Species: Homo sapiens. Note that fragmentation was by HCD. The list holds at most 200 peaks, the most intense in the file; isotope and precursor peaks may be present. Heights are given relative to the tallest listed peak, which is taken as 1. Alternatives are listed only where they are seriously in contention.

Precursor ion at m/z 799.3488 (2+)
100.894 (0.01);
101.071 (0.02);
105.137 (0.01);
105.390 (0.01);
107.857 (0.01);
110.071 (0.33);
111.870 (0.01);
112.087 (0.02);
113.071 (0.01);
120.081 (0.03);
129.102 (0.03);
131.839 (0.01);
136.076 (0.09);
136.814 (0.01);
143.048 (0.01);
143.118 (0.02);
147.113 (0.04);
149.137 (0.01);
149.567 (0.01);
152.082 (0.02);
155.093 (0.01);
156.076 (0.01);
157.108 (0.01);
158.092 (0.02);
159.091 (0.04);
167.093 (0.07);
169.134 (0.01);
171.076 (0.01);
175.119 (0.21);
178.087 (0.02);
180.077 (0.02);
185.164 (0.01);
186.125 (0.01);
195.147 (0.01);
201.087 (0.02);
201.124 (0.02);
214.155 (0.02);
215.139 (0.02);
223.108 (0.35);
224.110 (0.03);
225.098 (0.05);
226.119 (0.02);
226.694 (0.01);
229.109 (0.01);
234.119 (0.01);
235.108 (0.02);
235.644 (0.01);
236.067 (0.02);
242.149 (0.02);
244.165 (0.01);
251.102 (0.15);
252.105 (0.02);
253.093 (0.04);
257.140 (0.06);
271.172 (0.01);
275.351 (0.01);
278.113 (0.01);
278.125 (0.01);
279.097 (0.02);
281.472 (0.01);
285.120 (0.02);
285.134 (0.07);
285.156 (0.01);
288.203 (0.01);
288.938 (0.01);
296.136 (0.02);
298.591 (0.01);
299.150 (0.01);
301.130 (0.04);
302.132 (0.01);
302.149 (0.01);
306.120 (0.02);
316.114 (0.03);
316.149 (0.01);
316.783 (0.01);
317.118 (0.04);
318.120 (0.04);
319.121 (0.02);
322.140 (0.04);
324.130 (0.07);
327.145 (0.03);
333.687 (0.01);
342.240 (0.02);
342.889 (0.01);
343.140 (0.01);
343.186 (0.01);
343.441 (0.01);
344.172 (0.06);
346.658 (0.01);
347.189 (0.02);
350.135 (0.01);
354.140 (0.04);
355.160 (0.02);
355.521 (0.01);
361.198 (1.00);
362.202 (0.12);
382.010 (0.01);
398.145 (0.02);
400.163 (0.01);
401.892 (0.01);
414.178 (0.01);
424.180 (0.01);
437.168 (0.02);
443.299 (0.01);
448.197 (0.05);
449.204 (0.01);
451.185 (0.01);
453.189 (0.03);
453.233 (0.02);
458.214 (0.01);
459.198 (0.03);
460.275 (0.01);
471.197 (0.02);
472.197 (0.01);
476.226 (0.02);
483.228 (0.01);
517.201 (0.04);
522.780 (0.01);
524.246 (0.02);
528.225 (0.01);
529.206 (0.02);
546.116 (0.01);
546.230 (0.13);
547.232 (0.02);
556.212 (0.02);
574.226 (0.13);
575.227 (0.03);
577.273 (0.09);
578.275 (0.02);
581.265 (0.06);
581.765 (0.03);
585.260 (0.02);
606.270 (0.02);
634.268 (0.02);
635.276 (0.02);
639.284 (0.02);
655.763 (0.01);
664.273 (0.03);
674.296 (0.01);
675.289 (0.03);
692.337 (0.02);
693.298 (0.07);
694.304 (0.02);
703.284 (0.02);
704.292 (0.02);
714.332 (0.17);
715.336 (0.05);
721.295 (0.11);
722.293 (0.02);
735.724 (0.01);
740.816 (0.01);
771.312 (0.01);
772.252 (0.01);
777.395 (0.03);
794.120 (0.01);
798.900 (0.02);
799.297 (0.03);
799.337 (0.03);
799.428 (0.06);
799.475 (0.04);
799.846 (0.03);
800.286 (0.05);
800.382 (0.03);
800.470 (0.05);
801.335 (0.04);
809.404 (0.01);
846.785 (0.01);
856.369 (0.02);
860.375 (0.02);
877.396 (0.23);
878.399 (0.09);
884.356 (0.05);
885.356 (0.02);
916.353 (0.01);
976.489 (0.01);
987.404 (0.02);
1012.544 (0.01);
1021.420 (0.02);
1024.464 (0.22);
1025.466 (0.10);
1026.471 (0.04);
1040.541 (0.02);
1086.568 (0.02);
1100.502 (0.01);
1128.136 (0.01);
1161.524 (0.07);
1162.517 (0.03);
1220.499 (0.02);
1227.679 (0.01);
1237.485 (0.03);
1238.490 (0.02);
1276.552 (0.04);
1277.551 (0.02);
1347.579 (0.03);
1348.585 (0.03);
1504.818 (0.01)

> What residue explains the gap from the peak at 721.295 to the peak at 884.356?
The residue mass of tyrosine (Y) is 163.063, which matches the gap of 163.061.

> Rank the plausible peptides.
* SYADHFYHTDWR (99%)

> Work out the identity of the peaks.
| m/z | ion |
|---|---|
| 110.071 | immonium H |
| 112.087 | immonium R-17 |
| 120.081 | immonium F |
| 136.076 | immonium Y |
| 157.108 | y1-18 |
| 158.092 | y1-17 |
| 159.091 | immonium W |
| 175.119 | y1 |
| 223.108 | a2 |
| 224.110 | a2 isotope |
| 225.098 | internal-DH-28 |
| 235.108 | internal-YA |
| 251.102 | b2 |
| 252.105 | b2 isotope |
| 253.093 | internal-DH |
| 257.140 | internal-HF-28 |
| 285.134 | internal-HF |
| 301.130 | internal-YH |
| 302.132 | internal-YH isotope |
| 322.140 | b3 |
| 324.130 | internal-ADH |
| 343.186 | y2-18 |
| 344.172 | y2-17 |
| 350.135 | internal-YAD |
| 354.140 | internal-HTD |
| 361.198 | y2 |
| 362.202 | y2 isotope |
| 400.163 | internal-DHF |
| 437.168 | b4 |
| 448.197 | internal-HFY |
| 449.204 | internal-HFY isotope |
| 458.214 | y3-18 |
| 459.198 | y3-17 |
| 471.197 | internal-ADHF |
| 472.197 | internal-ADHF isotope |
| 476.226 | y3 |
| 517.201 | internal-YHTD |
| 546.230 | a5 |
| 547.232 | a5 isotope |
| 556.212 | b5-18 |
| 574.226 | b5 |
| 575.227 | b5 isotope |
| 577.273 | y4 |
| 578.275 | y4 isotope |
| 581.265 | y8^2+ |
| 581.765 | y8^2+ isotope |
| 585.260 | internal-HFYH |
| 674.296 | y10^2+ |
| 693.298 | a6 |
| 694.304 | a6 isotope |
| 703.284 | b6-18 |
| 704.292 | b6-18 isotope |
| 714.332 | y5 |
| 715.336 | y5 isotope |
| 721.295 | b6 |
| 722.293 | b6 isotope |
| 856.369 | a7 |
| 860.375 | y6-17 |
| 877.396 | y6 |
| 878.399 | y6 isotope |
| 884.356 | b7 |
| 885.356 | b7 isotope |
| 1021.420 | b8 |
| 1024.464 | y7 |
| 1025.466 | y7 isotope |
| 1026.471 | y7 2nd isotope |
| 1161.524 | y8 |
| 1162.517 | y8 isotope |
| 1237.485 | b10 |
| 1238.490 | b10 isotope |
| 1276.552 | y9 |
| 1277.551 | y9 isotope |
| 1347.579 | y10 |
| 1348.585 | y10 isotope |

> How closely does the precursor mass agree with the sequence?
Compared with the calculated m/z (799.3446), the error amounts to +5.3 ppm.

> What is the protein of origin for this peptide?
Nidogen-2 (NID2, Q14112), residues 1323 to 1334.

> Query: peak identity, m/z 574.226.
m/z 574.226 is identified as b5, representing the first 5 residues (SYADH), charge 1+.